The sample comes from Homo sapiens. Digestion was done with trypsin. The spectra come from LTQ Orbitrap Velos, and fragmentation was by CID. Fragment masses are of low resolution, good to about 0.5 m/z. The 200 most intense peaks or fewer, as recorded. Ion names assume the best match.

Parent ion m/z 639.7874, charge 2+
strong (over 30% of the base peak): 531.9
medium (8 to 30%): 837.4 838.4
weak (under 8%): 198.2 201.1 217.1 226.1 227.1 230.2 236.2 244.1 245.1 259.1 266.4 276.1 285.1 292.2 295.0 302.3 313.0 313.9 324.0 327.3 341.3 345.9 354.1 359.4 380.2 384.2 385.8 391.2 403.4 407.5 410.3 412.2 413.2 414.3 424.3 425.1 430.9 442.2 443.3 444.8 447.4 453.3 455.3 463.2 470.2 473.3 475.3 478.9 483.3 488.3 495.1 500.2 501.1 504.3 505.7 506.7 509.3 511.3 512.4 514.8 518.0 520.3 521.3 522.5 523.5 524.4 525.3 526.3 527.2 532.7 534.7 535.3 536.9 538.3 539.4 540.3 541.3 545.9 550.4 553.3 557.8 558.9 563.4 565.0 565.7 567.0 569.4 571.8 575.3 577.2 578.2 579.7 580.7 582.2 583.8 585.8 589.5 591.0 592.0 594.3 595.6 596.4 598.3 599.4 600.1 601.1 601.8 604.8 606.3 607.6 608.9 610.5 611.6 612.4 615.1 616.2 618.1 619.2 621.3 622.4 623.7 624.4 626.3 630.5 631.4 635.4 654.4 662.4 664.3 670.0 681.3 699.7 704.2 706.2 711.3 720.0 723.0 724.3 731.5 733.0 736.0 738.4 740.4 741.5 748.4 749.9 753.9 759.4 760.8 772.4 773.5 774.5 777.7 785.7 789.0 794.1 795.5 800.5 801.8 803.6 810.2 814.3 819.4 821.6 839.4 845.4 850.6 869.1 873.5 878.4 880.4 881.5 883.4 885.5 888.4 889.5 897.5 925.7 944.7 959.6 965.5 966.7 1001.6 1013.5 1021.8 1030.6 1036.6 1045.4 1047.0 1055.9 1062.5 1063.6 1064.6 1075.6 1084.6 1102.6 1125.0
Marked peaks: y4 538.3; y7 +PSD 837.4; y9 +PQ 1062.5; y9 2+ 531.9; b4 442.2; b8 888.4; b4 M+1 443.3; y7 M+1 838.4; b8 M+1 889.5; y9 M+1 1063.6
First choice: TDPQPSDFPM[Oxidation]K
ID confidence: 99%
Molecular formula: C55H83N13O20S; Monoisotopic mass: 1277.5598 Da; Cleavages seen: 4 of 10; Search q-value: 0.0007; Protein match: Sentrin-specific protease 5 (SENP5, Q96HI0); Position in protein: 159-169; Taxon: Homo sapiens; Order not fixed by the main ion series: T1-D2, P3-Q4, P5-D7, P9-K11